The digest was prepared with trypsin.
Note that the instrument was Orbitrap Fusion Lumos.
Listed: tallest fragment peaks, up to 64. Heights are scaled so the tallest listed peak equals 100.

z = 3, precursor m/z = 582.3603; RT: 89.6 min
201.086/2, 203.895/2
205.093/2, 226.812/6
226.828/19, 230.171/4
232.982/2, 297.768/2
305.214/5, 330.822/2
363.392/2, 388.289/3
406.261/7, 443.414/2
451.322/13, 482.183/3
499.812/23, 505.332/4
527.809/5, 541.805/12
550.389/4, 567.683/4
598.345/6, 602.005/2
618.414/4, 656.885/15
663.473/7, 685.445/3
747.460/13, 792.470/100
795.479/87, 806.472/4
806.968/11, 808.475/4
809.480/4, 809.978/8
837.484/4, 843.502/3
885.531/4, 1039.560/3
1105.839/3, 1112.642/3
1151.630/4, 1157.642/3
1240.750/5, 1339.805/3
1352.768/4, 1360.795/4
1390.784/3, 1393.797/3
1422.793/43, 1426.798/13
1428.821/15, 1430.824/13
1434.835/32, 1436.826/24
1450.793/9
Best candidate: [TMTpro]-TVLEIAELVK[TMTpro] and a sodium ion in place of a proton (+21.982 Da), position not fixed by the fragments (about even, 40%)
Interpreted peaks: [(305.214, "tag ion"), (406.261, "b1"), (451.322, "y1"), (499.812, "y6++"), (505.332, "b2"), (550.389, "y2"), (618.414, "b3"), (663.473, "y3"), (747.460, "b4"), (885.531, "y5"), (1240.750, "y8"), (1339.805, "y9")]